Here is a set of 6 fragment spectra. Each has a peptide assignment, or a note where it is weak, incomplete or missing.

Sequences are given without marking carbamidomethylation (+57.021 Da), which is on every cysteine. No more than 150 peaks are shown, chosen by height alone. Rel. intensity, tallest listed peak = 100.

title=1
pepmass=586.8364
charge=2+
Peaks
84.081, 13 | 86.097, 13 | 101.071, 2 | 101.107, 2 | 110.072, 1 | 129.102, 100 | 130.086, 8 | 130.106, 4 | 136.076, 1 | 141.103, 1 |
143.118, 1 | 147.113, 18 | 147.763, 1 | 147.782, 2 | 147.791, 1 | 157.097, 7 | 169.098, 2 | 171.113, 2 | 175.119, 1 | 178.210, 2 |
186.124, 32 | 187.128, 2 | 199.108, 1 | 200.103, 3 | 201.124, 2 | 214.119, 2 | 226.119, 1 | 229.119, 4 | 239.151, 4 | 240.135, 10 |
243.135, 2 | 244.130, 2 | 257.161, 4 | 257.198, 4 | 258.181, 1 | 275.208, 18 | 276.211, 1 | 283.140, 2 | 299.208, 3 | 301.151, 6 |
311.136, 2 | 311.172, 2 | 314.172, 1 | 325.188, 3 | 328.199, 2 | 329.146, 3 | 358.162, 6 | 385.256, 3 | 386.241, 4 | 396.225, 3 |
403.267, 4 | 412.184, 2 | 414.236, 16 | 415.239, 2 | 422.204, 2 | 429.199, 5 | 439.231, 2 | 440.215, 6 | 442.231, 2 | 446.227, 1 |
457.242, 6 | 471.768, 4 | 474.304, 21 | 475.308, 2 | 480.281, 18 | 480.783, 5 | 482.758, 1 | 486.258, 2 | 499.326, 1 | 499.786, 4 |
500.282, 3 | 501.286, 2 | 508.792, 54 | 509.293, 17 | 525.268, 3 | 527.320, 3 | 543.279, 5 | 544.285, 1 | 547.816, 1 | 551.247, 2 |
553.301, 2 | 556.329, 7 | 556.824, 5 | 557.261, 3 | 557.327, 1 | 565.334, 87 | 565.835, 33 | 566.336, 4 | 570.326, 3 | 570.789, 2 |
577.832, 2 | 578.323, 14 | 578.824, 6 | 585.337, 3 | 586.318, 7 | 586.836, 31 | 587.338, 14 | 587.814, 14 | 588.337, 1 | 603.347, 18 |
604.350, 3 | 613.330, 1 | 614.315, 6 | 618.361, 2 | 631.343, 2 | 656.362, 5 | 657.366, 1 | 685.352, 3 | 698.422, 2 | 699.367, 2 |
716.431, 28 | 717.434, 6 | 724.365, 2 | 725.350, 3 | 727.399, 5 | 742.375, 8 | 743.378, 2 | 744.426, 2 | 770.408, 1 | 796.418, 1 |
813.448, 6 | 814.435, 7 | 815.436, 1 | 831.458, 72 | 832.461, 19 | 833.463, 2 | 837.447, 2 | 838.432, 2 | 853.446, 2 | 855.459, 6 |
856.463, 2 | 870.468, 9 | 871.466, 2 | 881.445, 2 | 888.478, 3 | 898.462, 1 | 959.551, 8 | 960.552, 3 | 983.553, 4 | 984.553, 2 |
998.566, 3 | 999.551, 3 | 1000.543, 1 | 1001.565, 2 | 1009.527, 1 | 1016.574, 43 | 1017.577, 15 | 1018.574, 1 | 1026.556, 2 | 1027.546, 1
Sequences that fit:
1. [Acetyl]-IGKDLEAQKK at M+1, fairly high, 90%
Modified residues: acetylation on the N-terminus; Elemental formula: C51H90N14O17; Theoretical neutral mass: 1170.6608 Da; Neutral mass: 1171.658 Da (M+1 peak)
Assigned peaks: imm(K-NH3) 84.081, imm(L/I) 86.097, imm(Q) 101.071, imm(K) 101.107, y1-H2O 129.102, y1-NH3 130.086, y1-H2O M+1 130.106, y1 147.113, int. GK 186.124, int. GK M+1 187.128, int. AQ 200.103, int. DL-CO 201.124, int. DL 229.119, int. LE 243.135, int. KD 244.130, int. QK 257.161, y2-H2O 257.198, y2-NH3 258.181, y2 275.208, y2 M+1 276.211, int. GKD 301.151, int. EAQ-H2O 311.136, int. LEA 314.172, int. AQK 328.199, int. EAQ 329.146, int. DLE 358.162, y3-H2O 385.256, y3-NH3 386.241, y3 403.267, int. GKDL 414.236, int. GKDL M+1 415.239, int. DLEA 429.199, int. LEAQ 442.231, int. EAQK 457.242, y8-NH3²⁺ 471.768, y4 474.304, y4 M+1 475.308, y8²⁺ 480.281, y8²⁺ M+1 480.783, int. KDLE 486.258, y9-H2O²⁺ 499.786, y9-H2O²⁺ M+1 500.282, y9²⁺ 508.792, y9²⁺ M+1 509.293, y5 603.347, y5 M+1 604.350, y6-H2O 698.422, y6 716.431, y6 M+1 717.434, y7-H2O 813.448, y7-NH3 814.435, y7-NH3 M+1 815.436, y7 831.458, y7 M+1 832.461, y7 M+2 833.463, y8 959.551, y8 M+1 960.552, y9-H2O 998.566, y9-NH3 999.551, y9-NH3 M+1 1000.543, y9 1016.574, y9 M+1 1017.577, y9 M+2 1018.574

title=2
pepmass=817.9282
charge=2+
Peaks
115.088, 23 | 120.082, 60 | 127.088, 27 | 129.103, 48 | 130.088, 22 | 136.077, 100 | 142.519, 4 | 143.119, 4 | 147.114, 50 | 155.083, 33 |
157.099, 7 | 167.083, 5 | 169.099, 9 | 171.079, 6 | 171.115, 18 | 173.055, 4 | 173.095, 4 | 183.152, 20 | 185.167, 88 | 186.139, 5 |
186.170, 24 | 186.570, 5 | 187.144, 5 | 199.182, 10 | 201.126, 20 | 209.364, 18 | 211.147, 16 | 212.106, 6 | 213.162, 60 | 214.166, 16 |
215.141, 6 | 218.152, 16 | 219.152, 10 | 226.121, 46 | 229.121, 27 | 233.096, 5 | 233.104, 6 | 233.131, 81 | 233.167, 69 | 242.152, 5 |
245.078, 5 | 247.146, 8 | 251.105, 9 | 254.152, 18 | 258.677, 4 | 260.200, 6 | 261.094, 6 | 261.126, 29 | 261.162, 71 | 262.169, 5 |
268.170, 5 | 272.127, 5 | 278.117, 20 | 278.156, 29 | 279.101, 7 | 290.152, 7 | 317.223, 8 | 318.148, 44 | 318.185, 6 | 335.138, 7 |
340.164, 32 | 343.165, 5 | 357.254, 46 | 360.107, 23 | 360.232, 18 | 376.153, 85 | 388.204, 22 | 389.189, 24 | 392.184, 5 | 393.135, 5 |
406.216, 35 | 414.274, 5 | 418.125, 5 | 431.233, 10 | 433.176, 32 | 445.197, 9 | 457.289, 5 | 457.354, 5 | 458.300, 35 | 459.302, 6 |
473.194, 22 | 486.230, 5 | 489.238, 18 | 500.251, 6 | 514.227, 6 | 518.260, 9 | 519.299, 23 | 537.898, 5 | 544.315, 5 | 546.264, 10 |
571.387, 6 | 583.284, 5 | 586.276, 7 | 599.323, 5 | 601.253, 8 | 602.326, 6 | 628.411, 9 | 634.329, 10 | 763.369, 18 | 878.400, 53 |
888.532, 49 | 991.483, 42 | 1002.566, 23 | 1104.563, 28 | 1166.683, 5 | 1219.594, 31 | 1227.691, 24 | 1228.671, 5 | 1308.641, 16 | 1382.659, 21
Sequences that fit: no confident match
Neutral mass: 1633.842 Da

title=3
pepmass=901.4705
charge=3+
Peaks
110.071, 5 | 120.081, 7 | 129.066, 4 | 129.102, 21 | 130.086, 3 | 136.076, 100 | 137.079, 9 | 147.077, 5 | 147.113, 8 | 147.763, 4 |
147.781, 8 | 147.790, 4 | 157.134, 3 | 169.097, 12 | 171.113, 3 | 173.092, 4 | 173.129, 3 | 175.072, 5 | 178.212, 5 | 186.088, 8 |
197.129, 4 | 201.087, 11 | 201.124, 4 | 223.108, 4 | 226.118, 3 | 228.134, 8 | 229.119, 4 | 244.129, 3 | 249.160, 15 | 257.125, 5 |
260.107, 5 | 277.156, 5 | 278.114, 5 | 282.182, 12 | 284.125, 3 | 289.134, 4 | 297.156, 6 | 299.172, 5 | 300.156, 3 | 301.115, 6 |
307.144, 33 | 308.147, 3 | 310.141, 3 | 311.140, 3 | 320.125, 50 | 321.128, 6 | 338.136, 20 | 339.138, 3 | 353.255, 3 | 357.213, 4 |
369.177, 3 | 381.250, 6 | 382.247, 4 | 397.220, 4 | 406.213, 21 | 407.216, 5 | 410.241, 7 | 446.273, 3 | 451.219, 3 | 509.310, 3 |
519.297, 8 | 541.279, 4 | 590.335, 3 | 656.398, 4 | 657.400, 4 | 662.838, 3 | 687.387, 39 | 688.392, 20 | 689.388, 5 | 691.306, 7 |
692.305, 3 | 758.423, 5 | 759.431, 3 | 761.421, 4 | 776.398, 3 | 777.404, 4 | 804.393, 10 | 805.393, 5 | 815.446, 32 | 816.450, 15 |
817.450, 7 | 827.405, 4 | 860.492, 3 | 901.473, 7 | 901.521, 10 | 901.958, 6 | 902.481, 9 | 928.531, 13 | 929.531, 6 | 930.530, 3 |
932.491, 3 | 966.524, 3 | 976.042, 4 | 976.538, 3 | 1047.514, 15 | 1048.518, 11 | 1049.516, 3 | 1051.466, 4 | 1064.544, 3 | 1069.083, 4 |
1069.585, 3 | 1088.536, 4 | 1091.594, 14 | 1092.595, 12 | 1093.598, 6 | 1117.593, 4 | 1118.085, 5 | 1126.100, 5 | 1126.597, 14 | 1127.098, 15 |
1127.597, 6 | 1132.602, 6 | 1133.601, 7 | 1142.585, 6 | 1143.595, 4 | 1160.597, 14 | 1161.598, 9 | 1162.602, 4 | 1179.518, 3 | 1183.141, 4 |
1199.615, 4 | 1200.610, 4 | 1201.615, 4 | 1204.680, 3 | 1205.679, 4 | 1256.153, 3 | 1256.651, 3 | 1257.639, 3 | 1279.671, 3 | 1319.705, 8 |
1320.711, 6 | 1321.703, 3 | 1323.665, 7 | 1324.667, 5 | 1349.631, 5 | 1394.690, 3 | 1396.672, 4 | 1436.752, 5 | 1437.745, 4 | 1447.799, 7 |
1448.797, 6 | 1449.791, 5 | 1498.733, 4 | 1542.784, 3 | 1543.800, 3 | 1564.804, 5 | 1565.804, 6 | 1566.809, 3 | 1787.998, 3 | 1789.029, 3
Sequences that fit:
1. SSYIN[Deamidated]GQYGGLIKDIYIGAPAIVCK at M+1, low, 60%
2. SSYINGQ[Deamidated]YGGLIKDIYIGAPAIVCK at M+1, very low, 30%
3. SSYIN[Deamidated]GQ[Deamidated]YGGLIKDIYIGAPAIVCK, very low, 10%
Neutral mass: 2701.390 Da (M+1 peak)
Assigned peaks for the first candidate: int. GA 129.066, y1-H2O 129.102, y1-NH3 130.086, imm(Y) 136.076, imm(Y) M+1 137.079, a2 147.077, y1 147.113, int. AP 169.097, int. GL 171.113, b2 175.072, int. GQ 186.088, int. IN[Deamidated]-CO 201.124, int. GAP 226.118, int. GGL 228.134, int. IN[Deamidated] 229.119, int. KD 244.129, int. YI-CO 249.160, int. VC 260.107, int. YI 277.156, int. YGG 278.114, int. PAI 282.182, y2-H2O 289.134, int. GAPA 297.156, int. N[Deamidated]GQ 301.115, y2 307.144, y2 M+1 308.147, a3 310.141, b3-H2O 320.125, b3-H2O M+1 321.128, b3 338.136, b3 M+1 339.138, int. IKD 357.213, int. PAIV 381.250, y3 406.213, y3 M+1 407.216, b4 451.219, y4 519.297, int. PAIVC 541.279, y5 590.335, y6 687.387, y6 M+1 688.392, y6 M+2 689.388, y7 758.423, y7 M+1 759.431, y8 815.446, y8 M+1 816.450, y8 M+2 817.450, y9 928.531, y9 M+1 929.531, y9 M+2 930.530, y18²⁺ 976.042, y18²⁺ M+1 976.538, y10 1091.594, y10 M+1 1092.595, y10 M+2 1093.598, y21²⁺ 1126.100, y21²⁺ M+1 1126.597, y21²⁺ M+2 1127.098, y21²⁺ M+3 1127.597, y11 1204.680, y11 M+1 1205.679, y12 1319.705, y12 M+1 1320.711, y12 M+2 1321.703, y13 1447.799, y13 M+1 1448.797, y13 M+2 1449.791, y17 1787.998, y17 M+1 1789.029

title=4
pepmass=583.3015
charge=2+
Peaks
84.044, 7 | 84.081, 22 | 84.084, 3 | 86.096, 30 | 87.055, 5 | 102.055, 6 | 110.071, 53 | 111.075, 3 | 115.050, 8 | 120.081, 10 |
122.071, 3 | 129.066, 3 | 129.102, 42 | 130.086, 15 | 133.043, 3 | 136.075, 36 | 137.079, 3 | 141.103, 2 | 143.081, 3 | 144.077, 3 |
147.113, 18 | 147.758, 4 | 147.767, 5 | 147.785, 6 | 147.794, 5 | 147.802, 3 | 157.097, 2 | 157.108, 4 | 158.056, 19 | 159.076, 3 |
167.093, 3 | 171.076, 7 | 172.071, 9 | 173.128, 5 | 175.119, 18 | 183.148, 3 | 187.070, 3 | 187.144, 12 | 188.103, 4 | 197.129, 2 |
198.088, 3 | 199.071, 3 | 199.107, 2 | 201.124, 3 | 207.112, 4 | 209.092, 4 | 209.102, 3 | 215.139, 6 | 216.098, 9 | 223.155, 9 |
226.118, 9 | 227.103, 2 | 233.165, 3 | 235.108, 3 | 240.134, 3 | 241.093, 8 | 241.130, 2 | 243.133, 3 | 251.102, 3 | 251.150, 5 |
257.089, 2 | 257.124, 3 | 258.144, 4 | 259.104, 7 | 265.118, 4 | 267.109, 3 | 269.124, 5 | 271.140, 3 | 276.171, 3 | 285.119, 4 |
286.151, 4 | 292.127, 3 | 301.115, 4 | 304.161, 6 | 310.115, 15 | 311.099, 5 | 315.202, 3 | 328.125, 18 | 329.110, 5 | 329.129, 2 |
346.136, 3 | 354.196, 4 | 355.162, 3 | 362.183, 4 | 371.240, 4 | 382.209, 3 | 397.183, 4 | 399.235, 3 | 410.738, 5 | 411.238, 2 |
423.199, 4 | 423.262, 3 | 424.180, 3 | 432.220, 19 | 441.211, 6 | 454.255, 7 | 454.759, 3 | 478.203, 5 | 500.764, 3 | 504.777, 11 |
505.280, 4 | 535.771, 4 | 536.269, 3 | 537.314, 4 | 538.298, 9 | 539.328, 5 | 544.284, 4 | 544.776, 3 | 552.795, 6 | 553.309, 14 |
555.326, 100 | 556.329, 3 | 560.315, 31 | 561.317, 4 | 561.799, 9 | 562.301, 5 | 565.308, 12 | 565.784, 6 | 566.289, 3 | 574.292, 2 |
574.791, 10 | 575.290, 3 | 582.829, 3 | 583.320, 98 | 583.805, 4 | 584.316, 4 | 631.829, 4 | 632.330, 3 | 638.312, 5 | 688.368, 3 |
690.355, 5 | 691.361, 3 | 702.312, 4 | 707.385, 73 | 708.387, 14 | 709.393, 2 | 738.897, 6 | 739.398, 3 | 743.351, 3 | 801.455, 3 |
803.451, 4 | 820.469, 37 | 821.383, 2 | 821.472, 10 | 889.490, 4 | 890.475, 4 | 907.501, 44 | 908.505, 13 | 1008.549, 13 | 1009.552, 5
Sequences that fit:
1. [Acetyl]-N[Deamidated]TSLFKQER, fairly high, 85%
2. something else, very low, 15%
Modified residues: acetylation on the N-terminus and deamidation on N1; Elemental formula: C50H80N14O18; Theoretical neutral mass: 1164.5775 Da; Neutral mass: 1164.588 Da
Assigned peaks: imm(E-H2O) 84.044, imm(K-NH3) 84.081, imm(L/I) 86.096, imm(E) 102.055, imm(F) 120.081, y1-H2O 157.108, y1 175.119, y2-H2O 286.151, y2 304.161, y5²⁺ 354.196, y6²⁺ 410.738, y6²⁺ M+1 411.238, y3 432.220, y7²⁺ 454.255, y7²⁺ M+1 454.759, y8²⁺ 504.777, y8²⁺ M+1 505.280, y4 560.315, y4 M+1 561.317, prec-H2O²⁺ 574.292, y5-NH3 690.355, y5-NH3 M+1 691.361, y5 707.385, y5 M+1 708.387, y5 M+2 709.393, y6 820.469, y6 M+1 821.472, y7-H2O 889.490, y7-NH3 890.475, y7 907.501, y7 M+1 908.505, y8 1008.549, y8 M+1 1009.552

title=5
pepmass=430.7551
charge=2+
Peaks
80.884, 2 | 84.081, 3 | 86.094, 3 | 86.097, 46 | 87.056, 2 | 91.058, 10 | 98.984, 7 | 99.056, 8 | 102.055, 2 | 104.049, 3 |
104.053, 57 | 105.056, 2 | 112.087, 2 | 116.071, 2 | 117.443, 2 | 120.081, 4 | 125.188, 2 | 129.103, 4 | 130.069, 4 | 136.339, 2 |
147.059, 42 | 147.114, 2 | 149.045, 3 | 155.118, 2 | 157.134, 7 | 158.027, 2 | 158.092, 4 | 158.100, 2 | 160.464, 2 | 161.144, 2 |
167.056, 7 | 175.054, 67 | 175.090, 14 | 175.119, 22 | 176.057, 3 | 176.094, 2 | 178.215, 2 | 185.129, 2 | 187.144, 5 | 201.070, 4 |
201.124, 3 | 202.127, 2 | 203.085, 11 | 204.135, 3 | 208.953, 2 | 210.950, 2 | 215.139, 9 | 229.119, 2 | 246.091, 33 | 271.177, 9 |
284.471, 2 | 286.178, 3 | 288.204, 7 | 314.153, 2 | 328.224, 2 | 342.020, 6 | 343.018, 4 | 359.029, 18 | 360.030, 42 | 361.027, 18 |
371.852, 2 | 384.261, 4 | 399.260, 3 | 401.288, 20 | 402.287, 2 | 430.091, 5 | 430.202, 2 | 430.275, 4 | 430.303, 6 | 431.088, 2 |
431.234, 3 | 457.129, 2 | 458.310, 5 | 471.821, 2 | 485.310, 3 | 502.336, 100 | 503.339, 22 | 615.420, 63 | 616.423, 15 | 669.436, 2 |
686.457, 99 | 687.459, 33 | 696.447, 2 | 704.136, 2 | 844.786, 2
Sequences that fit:
1. [Acetyl]-MAITLLR at M+1, fairly high, 90%
Modified residues: acetylation on the N-terminus; Elemental formula: C38H70N10O10S; Theoretical neutral mass: 858.4997 Da; Neutral mass: 859.496 Da (M+1 peak)
Assigned peaks: imm(L/I) 86.097, imm(M) 104.053, imm(M) M+1 105.056, imm(R-NH3) 112.087, int. AI-CO 157.134, y1-NH3 158.092, y1 175.119, int. AI 185.129, int. IT-CO 187.144, int. IT 215.139, y2-NH3 271.177, int. AIT 286.178, y2 288.204, int. ITL 328.224, y3-NH3 384.261, int. AITL 399.260, y3 401.288, y3 M+1 402.287, y4-NH3 485.310, y4 502.336, y4 M+1 503.339, y5 615.420, y5 M+1 616.423, y6-NH3 669.436, y6 686.457, y6 M+1 687.459

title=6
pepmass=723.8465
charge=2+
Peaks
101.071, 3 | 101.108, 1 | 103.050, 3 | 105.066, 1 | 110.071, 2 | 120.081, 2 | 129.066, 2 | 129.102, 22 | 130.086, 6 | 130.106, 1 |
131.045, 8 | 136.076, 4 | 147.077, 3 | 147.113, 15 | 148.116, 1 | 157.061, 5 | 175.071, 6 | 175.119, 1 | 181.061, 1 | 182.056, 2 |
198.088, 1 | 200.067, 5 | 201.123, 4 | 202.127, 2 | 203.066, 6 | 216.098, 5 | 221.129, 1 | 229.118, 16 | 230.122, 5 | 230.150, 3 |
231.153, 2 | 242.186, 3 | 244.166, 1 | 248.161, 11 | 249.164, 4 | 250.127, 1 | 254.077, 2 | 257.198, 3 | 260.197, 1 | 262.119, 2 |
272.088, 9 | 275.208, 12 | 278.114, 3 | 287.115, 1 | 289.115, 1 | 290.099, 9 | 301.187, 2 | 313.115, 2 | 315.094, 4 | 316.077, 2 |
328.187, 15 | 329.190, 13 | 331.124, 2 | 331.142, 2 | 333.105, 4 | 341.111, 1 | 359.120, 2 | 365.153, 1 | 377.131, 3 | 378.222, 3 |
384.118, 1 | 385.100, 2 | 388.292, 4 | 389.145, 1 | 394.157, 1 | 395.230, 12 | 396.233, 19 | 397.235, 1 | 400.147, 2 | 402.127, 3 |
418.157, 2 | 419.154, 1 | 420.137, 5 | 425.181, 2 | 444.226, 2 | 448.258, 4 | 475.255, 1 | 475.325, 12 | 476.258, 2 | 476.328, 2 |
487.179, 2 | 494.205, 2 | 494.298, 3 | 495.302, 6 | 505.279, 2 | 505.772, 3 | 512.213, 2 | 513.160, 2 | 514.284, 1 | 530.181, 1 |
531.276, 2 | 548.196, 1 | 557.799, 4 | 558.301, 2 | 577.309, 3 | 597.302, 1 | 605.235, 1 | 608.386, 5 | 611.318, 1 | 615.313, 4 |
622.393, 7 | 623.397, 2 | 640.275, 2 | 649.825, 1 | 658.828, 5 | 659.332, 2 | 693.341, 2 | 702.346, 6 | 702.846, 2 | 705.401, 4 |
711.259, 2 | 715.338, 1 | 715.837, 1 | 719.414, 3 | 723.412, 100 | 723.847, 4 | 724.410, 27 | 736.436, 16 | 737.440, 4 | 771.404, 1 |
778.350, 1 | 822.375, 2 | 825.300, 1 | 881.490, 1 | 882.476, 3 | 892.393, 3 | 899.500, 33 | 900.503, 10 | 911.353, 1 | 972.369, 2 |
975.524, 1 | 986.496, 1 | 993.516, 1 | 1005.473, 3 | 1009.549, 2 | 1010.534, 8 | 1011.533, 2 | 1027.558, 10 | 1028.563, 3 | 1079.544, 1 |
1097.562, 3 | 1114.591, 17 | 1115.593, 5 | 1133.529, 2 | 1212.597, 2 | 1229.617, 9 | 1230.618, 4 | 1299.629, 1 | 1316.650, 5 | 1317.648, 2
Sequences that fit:
1. [Acetyl]-SSDSQYNFSLKK at M+1, fairly high, 90%
Modified residues: acetylation on the N-terminus; Elemental formula: C63H96N16O23; Theoretical neutral mass: 1444.6834 Da; Neutral mass: 1445.678 Da (M+1 peak)
Assigned peaks: imm(Q) 101.071, imm(K) 101.108, imm(F) 120.081, y1-H2O 129.102, y1-NH3 130.086, y1-H2O M+1 130.106, imm(Y) 136.076, y1 147.113, y1 M+1 148.116, y2-H2O 257.198, int. SDS-H2O 272.088, y2 275.208, int. SDS 290.099, int. DSQ-H2O 313.115, int. DSQ 331.124, y3 388.292, int. SDSQ 418.157, int. YNF 425.181, y4 475.325, y4 M+1 476.328, y8-H2O²⁺ 505.279, y8-NH3²⁺ 505.772, int. YNFS 512.213, y8²⁺ 514.284, y9²⁺ 557.799, y9²⁺ M+1 558.301, y10²⁺ 615.313, y5 622.393, y5 M+1 623.397, y11-H2O²⁺ 649.825, y11²⁺ 658.828, y11²⁺ M+1 659.332, y6-NH3 719.414, y6 736.436, y6 M+1 737.440, y7-H2O 881.490, y7-NH3 882.476, y7 899.500, y7 M+1 900.503, y8-H2O 1009.549, y8-NH3 1010.534, y8-NH3 M+1 1011.533, y8 1027.558, y8 M+1 1028.563, y9-NH3 1097.562, y9 1114.591, y9 M+1 1115.593, y10-NH3 1212.597, y10 1229.617, y10 M+1 1230.618, y11 1316.650, y11 M+1 1317.648

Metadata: The sample was taken from Borreliella burgdorferi.